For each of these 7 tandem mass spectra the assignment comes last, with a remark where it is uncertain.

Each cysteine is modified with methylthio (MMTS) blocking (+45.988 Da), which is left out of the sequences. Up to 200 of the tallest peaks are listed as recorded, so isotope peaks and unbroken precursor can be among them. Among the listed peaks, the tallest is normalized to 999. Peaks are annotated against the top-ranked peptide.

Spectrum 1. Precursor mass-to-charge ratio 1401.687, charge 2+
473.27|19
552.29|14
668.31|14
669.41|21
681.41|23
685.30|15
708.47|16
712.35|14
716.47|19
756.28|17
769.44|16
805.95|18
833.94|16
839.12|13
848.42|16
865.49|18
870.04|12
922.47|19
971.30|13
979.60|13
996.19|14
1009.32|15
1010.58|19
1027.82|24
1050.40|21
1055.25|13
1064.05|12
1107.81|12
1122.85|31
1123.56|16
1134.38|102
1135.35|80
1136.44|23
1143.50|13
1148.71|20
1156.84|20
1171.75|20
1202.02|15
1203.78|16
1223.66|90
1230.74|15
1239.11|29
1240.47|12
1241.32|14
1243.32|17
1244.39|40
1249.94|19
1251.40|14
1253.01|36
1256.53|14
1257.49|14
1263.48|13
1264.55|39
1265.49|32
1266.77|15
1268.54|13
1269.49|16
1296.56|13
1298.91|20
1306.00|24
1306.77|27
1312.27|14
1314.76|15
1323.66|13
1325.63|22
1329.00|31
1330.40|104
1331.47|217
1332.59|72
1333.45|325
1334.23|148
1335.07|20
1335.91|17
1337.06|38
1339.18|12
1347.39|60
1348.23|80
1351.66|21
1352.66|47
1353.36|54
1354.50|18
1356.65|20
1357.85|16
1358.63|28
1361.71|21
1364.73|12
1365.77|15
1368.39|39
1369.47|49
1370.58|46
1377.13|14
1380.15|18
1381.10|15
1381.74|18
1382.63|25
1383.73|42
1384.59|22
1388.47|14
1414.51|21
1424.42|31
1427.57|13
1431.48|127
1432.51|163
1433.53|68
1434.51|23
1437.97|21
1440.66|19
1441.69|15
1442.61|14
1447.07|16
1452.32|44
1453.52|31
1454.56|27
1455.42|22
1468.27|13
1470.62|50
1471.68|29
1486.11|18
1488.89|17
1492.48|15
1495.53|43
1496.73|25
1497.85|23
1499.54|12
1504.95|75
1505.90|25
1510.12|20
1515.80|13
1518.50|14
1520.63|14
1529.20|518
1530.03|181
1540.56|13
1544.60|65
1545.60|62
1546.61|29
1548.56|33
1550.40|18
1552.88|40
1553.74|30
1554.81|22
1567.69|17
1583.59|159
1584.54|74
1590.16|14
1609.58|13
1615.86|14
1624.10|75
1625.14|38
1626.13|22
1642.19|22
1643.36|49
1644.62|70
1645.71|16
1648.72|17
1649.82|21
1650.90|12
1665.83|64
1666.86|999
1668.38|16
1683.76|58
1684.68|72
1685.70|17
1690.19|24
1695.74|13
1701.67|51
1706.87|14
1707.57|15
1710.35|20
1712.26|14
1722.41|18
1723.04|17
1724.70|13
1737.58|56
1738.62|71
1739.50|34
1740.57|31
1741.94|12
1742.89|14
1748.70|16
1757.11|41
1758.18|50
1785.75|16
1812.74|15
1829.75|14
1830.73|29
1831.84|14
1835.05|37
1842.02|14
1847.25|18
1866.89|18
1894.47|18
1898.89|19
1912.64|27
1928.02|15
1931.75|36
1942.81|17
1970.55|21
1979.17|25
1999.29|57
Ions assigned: 1134.38 is y10+; 1330.40 is y12+; 1431.48 is y13+; 1544.60 is y14+; 1369.47 is b13+; 1470.62 is b14+; 1666.86 is b16+; 1414.51 is y13-NH3+; 1351.66 is b13-H2O+; 1352.66 is b13-NH3+; 1649.82 is b16-NH3+; 1135.35 is y10+ iso1; 1370.58 is b13+ iso1; 1471.68 is b14+ iso1; 1545.60 is y14+ iso1; 1650.90 is b16-NH3+ iso1
Proposed peptide: QFNVVNPATGEVITPVPDMDVSDVEK as its M+2 isotope
Probability correct: 65%
Could also be: something unlisted [35%]

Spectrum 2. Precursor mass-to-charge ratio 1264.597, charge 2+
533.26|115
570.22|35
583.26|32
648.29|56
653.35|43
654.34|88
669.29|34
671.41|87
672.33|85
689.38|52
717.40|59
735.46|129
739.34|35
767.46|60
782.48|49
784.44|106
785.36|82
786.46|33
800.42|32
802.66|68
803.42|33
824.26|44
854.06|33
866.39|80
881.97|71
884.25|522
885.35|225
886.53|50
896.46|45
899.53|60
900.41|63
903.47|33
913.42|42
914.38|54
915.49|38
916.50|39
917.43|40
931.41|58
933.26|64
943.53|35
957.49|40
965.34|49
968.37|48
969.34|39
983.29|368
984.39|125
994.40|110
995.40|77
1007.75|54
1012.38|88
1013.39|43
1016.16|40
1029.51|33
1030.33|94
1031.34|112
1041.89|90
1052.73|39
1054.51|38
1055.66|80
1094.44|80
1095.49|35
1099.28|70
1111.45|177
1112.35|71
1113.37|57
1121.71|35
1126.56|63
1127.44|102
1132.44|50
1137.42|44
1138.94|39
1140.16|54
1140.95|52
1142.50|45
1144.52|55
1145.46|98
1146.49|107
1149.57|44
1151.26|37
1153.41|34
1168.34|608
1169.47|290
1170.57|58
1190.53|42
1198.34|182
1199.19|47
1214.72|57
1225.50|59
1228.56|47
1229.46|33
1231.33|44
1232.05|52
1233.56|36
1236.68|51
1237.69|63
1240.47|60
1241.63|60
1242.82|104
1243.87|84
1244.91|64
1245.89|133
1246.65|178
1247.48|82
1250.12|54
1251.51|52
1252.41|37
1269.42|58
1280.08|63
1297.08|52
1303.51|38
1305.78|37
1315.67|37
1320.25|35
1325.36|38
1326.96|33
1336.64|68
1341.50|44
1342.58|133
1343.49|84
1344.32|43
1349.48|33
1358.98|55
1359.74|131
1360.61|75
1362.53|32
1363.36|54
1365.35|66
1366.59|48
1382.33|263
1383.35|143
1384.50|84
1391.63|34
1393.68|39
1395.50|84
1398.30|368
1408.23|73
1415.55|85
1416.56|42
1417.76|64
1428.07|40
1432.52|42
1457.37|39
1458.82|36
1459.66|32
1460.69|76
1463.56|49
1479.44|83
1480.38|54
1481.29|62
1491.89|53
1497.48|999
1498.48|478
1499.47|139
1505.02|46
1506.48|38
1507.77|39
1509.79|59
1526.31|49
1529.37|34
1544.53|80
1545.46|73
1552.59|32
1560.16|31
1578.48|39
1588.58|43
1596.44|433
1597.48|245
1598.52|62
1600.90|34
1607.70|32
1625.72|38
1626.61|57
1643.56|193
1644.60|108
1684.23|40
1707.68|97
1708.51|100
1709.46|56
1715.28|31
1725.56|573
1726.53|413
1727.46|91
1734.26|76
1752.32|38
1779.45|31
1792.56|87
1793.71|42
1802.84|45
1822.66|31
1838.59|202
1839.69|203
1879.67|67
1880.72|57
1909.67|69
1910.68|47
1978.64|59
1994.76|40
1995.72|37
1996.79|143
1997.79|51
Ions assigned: 533.26 is y5+; 648.29 is y6+; 884.25 is y8+; 983.29 is y9+; 1111.45 is y10+; 1168.34 is y11+; 1269.42 is y12+; 1382.33 is y13+; 1497.48 is y14+; 1596.44 is y15+; 1725.56 is y16+; 1838.59 is y17+; 1909.67 is y18+; 1996.79 is y19+; 1198.34 is y23++; 931.41 is b9+; 1030.33 is b10+; 1145.46 is b11+; 1359.74 is b13+; 1544.53 is b15+; 1643.56 is b16+; 1792.56 is b17+; 1879.67 is b18+; 1994.76 is b19+; 1479.44 is y14-H2O+; 1707.68 is y16-H2O+; 1012.38 is b10-H2O+; 1127.44 is b11-H2O+; 1240.47 is b12-H2O+; 1341.50 is b13-H2O+; 1342.58 is b13-NH3+; 1625.72 is b16-H2O+; 1626.61 is b16-NH3+; 885.35 is y8+ iso1; 984.39 is y9+ iso1; 1169.47 is y11+ iso1; 1343.49 is b13-NH3+ iso1; 1360.61 is b13+ iso1; 1383.35 is y13+ iso1; 1498.48 is y14+ iso1; 1545.46 is b15+ iso1; 1597.48 is y15+ iso1; 1644.60 is b16+ iso1; 1708.51 is y16-H2O+ iso1; 1726.53 is y16+ iso1; 1793.71 is b17+ iso1; 1839.69 is y17+ iso1; 1880.72 is b18+ iso1; 1910.68 is y18+ iso1; 1995.72 is b19+ iso1; 1997.79 is y19+ iso1
Proposed peptide: MTAINSAIEVDLTGQVCSDSIGTR as its M+1 isotope
Probability correct: 99%

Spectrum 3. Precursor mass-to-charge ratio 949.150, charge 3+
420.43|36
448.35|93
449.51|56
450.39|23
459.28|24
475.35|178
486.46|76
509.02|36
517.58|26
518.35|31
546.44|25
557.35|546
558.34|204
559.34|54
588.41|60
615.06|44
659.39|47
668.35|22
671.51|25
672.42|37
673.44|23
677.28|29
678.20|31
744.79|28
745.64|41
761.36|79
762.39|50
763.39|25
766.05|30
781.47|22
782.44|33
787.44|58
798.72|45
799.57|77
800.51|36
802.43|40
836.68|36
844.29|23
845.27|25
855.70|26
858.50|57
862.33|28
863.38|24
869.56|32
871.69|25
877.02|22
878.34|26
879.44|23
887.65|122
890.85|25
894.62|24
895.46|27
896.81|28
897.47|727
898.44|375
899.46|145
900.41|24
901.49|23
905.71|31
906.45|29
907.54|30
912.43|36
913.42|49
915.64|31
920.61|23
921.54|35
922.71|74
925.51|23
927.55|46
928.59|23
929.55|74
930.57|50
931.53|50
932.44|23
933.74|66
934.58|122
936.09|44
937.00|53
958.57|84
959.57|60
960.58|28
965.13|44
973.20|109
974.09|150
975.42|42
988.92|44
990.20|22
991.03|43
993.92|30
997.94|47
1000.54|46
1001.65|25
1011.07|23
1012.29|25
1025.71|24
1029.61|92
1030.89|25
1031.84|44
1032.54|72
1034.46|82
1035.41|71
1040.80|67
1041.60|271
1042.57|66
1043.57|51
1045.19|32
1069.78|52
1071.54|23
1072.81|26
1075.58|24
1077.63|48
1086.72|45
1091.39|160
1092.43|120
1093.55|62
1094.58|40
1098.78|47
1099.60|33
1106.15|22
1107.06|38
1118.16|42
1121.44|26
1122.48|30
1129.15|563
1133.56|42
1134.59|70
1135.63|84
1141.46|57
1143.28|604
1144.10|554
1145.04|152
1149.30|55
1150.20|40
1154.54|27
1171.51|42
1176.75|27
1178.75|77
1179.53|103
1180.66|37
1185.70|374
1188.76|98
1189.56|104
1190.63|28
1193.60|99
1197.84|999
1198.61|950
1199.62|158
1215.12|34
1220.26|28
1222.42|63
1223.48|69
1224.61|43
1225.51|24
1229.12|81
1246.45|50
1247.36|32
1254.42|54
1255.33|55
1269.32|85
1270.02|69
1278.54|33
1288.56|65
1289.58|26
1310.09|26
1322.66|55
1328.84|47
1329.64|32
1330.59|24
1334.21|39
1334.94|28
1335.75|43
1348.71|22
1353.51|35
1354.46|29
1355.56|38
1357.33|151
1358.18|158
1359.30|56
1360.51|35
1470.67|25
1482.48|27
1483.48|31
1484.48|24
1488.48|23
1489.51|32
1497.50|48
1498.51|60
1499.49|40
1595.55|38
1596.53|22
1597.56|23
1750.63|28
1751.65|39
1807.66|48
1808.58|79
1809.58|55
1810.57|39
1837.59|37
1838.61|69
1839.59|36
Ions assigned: 475.35 is y4+; 588.41 is y5+; 659.39 is y6+; 787.44 is y7+; 858.50 is y8+; 929.55 is y9+; 557.35 is b5+; 913.42 is b8+; 1288.56 is b11+; 887.65 is b15++; 958.57 is b17++; 1029.61 is b19++; 1129.15 is b21++; 1185.70 is b22++; 1229.12 is b23++; 1135.63 is y21-H2O++; 558.34 is b5+ iso1; 930.57 is y9+ iso1; 1289.58 is b11+ iso1
Proposed peptide: VGWTLQEVDLFELNEAAAAQALSVNR as its M+1 isotope
Probability correct: 90%

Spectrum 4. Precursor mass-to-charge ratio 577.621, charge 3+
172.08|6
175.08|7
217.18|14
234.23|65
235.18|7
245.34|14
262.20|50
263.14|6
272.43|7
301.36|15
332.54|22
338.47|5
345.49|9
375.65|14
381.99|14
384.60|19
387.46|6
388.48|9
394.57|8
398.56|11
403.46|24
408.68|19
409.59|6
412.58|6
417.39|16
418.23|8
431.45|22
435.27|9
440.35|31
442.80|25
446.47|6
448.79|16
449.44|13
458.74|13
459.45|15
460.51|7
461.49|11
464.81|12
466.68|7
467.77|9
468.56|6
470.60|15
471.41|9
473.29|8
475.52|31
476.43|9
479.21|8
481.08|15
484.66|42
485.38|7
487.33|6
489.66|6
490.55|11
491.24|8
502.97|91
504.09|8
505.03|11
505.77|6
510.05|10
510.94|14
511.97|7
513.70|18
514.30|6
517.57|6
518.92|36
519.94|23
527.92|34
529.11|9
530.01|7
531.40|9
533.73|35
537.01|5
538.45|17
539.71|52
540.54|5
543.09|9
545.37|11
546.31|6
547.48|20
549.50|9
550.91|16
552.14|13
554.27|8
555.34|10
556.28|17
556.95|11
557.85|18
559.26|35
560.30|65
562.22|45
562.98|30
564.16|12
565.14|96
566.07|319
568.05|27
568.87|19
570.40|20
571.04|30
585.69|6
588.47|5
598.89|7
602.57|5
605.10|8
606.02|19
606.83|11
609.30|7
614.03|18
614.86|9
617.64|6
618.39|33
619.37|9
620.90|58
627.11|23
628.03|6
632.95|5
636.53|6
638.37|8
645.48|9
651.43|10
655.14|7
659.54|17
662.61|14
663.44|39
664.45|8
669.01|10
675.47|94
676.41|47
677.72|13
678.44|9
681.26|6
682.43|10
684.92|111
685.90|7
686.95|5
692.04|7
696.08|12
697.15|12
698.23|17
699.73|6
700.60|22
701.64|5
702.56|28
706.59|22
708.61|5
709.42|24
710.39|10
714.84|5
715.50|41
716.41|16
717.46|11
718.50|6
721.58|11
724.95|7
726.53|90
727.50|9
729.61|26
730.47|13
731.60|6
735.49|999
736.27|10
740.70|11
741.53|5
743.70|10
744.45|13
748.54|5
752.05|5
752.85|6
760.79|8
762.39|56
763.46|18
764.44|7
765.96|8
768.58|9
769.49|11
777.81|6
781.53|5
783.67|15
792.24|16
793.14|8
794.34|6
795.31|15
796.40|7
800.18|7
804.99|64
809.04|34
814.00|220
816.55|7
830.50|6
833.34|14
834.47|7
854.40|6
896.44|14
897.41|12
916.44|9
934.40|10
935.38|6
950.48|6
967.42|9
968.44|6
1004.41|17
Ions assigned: 502.97 is y4+; 618.39 is y5+; 675.47 is y6+; 762.39 is y7+; 715.50 is y13++; 527.92 is b9++; 504.09 is y4+ iso1; 619.37 is y5+ iso1; 676.41 is y6+ iso1; 763.46 is y7+ iso1
Proposed peptide: WIHNMLTASGDQSIR as its M+2 isotope
Probability correct: 95%

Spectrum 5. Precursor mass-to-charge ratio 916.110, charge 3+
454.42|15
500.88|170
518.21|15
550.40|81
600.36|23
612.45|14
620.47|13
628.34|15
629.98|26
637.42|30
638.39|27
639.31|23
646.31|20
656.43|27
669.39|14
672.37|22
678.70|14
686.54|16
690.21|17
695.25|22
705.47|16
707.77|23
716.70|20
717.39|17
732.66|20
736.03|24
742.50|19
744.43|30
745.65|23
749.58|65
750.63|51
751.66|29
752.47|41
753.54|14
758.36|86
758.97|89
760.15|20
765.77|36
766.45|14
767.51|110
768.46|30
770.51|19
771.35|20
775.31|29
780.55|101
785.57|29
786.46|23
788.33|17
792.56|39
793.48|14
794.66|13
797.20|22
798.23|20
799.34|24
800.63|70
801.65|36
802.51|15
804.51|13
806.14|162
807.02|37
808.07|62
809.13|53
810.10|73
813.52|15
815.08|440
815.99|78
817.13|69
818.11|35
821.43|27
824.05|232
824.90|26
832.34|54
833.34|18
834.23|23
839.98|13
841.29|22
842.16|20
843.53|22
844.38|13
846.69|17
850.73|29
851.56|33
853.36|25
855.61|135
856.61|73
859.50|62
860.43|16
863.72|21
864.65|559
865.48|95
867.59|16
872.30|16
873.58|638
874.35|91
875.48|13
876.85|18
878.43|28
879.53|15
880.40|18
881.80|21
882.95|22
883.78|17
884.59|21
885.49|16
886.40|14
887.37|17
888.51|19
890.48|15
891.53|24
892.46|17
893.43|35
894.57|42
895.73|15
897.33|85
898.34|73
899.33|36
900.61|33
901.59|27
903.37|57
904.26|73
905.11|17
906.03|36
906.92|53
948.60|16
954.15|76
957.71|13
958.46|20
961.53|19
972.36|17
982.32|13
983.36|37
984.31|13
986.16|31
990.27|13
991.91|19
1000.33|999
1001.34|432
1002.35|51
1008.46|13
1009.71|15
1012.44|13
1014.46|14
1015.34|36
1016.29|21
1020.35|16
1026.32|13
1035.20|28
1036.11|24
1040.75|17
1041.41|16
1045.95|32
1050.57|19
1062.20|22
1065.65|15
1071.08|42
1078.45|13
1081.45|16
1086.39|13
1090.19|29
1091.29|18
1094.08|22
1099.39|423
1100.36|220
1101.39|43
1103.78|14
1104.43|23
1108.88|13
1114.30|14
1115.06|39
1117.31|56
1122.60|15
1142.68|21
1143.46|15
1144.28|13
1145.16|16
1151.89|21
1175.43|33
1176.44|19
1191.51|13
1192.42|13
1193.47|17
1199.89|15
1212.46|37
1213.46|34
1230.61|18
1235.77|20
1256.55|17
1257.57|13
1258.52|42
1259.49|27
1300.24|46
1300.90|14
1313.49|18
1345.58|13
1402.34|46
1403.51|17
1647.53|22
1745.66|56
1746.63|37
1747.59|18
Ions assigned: 775.31 is y7+; 832.34 is y8+; 903.37 is y9+; 1000.33 is y10+; 500.88 is y10++; 1099.39 is y11+; 550.40 is y11++; 672.37 is b6+; 1175.43 is b10+; 767.51 is b13++; 824.05 is b14++; 873.58 is b15++; 897.33 is b8-H2O+; 815.08 is b14-H2O++; 864.65 is b15-H2O++; 758.36 is y7-NH3+ or b13-H2O++; 833.34 is y8+ iso1; 1001.34 is y10+ iso1; 1100.36 is y11+ iso1; 1176.44 is b10+ iso1
Proposed peptide: THFGTQDQFIEQTIVPAGEQGNAEK as its M+1 isotope
Probability correct: 90%

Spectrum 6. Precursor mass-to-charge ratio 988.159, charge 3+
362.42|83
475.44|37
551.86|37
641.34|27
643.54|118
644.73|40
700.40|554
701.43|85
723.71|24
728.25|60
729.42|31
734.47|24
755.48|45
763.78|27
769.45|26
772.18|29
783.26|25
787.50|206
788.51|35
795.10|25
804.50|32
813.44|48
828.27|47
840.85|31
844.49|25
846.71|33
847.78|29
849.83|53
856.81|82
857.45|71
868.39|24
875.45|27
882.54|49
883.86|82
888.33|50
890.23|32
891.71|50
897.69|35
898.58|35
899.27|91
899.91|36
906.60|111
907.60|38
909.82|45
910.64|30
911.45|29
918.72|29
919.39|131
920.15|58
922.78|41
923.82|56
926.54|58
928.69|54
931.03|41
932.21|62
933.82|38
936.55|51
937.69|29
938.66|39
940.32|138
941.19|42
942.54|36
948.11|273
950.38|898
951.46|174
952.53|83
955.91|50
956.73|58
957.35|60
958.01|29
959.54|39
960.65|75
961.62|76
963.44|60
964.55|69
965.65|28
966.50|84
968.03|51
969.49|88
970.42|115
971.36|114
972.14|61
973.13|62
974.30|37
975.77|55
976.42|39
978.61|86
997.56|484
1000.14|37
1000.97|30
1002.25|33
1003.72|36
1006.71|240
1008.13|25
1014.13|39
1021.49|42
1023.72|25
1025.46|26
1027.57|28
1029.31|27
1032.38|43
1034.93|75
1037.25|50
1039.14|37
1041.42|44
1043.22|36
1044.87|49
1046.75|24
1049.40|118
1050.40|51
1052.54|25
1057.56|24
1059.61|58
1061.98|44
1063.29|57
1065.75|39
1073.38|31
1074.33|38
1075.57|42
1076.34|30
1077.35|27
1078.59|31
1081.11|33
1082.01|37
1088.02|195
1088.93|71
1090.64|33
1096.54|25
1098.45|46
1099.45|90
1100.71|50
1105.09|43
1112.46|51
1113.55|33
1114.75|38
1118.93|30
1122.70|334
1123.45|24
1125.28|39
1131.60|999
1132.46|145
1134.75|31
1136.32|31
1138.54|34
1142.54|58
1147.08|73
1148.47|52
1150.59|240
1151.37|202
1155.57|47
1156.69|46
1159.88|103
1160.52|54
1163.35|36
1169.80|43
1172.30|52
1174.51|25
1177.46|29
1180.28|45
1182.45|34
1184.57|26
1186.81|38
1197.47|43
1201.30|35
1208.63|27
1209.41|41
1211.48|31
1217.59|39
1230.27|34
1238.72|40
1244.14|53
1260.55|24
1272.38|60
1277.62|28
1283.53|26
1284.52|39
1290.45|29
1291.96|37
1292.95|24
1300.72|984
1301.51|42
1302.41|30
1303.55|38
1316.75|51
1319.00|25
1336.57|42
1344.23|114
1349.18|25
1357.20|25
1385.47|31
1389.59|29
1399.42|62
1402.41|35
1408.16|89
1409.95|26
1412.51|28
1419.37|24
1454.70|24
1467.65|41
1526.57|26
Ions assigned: 362.42 is y3+; 643.54 is y6+; 700.40 is y7+; 787.50 is y8+; 950.38 is y9+; 1049.40 is y10+; 1150.59 is y11+; 1284.52 is b11+; 856.81 is b15++; 906.60 is b16++; 1006.71 is b18++; 1088.02 is b19++; 1131.60 is b20++; 1159.88 is b21++; 1344.23 is b25++; 1408.16 is b26++; 969.49 is b8-NH3+; 948.11 is b17-H2O++; 997.56 is b18-H2O++; 1122.70 is b20-H2O++; 644.73 is y6+ iso1; 701.43 is y7+ iso1; 788.51 is y8+ iso1; 951.46 is y9+ iso1; 1050.40 is y10+ iso1
Proposed peptide: SQFFIDVCNALKNEGVTVYSGPALSQK as its M+1 isotope
Probability correct: 99%

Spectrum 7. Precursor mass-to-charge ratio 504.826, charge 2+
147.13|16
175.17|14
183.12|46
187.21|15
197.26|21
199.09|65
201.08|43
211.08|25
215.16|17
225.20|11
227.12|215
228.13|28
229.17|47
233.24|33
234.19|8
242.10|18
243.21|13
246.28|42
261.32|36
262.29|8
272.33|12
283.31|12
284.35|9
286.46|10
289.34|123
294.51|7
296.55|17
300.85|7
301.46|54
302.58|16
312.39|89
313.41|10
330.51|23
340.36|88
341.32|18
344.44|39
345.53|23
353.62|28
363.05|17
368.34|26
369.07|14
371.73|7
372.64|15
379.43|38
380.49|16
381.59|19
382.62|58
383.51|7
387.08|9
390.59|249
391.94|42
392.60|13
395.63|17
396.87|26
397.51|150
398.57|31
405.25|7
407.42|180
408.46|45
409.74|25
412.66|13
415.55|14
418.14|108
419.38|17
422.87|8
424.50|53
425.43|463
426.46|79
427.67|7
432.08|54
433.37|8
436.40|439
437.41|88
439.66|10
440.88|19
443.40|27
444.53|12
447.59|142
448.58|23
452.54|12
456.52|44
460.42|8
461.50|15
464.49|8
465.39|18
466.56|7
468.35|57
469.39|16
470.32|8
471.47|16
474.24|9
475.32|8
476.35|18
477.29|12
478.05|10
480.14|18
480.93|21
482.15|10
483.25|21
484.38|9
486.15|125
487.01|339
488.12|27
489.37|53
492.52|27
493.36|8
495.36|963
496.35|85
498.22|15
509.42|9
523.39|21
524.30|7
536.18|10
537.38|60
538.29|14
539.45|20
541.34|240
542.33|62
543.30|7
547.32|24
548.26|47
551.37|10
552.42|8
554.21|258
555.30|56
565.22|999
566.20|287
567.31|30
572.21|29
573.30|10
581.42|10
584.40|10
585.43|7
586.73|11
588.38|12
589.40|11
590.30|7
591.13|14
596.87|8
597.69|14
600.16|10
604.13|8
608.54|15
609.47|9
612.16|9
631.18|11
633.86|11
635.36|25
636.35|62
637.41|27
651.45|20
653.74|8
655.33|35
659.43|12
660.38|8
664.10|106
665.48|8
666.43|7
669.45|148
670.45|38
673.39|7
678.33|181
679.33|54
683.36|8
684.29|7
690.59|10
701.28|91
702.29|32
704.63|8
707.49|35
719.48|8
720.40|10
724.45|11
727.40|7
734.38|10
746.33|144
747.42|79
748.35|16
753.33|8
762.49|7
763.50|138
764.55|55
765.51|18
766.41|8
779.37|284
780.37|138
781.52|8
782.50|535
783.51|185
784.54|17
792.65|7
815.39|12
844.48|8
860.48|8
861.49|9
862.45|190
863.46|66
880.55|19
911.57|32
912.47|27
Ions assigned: 246.28 is y2+; 541.34 is y5+; 669.45 is y6+; 782.50 is y7+; 911.57 is y8+; 227.12 is b2+; 468.35 is b4+; 565.22 is b5+; 763.50 is b7+; 862.45 is b8+; 229.17 is y2-NH3+; 547.32 is b5-H2O+; 548.26 is b5-NH3+; 746.33 is b7-NH3+; 199.09 is a2+; 636.35 is a6+; 495.36 is precursor-H2O++; 469.39 is b4+ iso1; 542.33 is y5+ iso1; 566.20 is b5+ iso1; 670.45 is y6+ iso1; 747.42 is b7-NH3+ iso1; 783.51 is y7+ iso1; 863.46 is b8+ iso1
Proposed peptide: PEIKPVVVK
Probability correct: 99%

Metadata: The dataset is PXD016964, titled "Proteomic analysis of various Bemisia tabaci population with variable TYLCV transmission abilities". The biological source of the sample is Bemisia tabaci. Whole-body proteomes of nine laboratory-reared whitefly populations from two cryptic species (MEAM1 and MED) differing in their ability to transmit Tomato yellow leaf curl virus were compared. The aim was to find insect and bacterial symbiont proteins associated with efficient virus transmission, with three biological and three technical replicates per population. Recorded for this sample: material: whole adult insects; medium: cotton seedlings. Protease used: trypsin. Instrument: LTQ Orbitrap Velos. The fragment scans are low resolution (about ±0.5 m/z).